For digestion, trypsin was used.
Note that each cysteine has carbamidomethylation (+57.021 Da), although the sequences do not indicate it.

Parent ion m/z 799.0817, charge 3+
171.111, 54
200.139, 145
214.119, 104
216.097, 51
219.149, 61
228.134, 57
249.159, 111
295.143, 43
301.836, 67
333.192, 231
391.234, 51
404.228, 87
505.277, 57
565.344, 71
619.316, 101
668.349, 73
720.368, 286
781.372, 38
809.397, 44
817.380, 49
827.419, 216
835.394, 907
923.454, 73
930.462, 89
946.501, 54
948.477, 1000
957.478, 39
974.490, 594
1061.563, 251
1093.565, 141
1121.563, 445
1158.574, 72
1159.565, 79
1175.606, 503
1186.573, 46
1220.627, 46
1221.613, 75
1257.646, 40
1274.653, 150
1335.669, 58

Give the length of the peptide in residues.
21 residues.

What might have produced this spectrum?
TPGKLTNDFFVNLLDTNTAWK
Est. probability: 0.99
Not ruled out: none

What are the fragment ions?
{"171.111": "a2", "214.119": "internal VN", "216.097": "internal TN", "228.134": "a3", "249.159": "b5^2", "295.143": "internal FF", "333.192": "y2", "404.228": "y3", "505.277": "y4", "619.316": "y5", "720.368": "y6", "817.380": "y7-H2O", "827.419": "b8", "835.394": "y7", "930.462": "y8-H2O", "946.501": "a9", "948.477": "y8", "957.478": "b9-NH3", "974.490": "b9", "1061.563": "y9", "1093.565": "a10", "1121.563": "b10", "1158.574": "y10-NH3", "1175.606": "y10", "1220.627": "b11", "1257.646": "y11-NH3"}

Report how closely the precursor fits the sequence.
theoretical_mz=799.0813; error=+0.5 ppm.

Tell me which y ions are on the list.
y2, y3, y4, y5, y6, y7, y8, y9 and y10.

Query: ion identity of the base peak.
The identity of the m/z 948.477 peak is y8: the last 8 residues (LDTNTAWK), charge 1+.